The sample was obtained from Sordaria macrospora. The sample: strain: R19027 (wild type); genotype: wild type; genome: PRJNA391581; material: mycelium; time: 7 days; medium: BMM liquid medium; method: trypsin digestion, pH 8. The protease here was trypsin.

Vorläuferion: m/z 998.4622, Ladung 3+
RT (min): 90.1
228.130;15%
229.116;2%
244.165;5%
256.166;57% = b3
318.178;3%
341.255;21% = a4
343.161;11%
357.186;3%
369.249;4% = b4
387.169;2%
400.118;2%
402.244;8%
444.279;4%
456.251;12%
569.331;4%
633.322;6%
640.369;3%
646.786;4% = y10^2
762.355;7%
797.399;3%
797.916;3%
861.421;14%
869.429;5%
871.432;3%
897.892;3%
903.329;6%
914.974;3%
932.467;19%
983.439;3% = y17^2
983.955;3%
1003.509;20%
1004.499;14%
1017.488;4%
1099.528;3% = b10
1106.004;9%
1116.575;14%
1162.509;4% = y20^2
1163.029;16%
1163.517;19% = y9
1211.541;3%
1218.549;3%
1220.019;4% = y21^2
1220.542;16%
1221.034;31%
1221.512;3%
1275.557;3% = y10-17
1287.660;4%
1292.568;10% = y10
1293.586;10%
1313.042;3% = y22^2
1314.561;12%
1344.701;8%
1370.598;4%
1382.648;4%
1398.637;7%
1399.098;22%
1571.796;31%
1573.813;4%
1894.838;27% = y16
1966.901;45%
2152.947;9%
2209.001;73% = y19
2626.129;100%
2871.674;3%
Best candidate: VVGIWDDGWATGVMVDETAEEWESRR
Match confidence: 0.90
Modifications: none | Elemental formula: C131H193N35O44S | Theoretical neutral mass: 2992.3661 Da | Precursor error: -0.5 ppm | Order taken from the database: V1-G3, G8-W9, T11-D16, T18-R26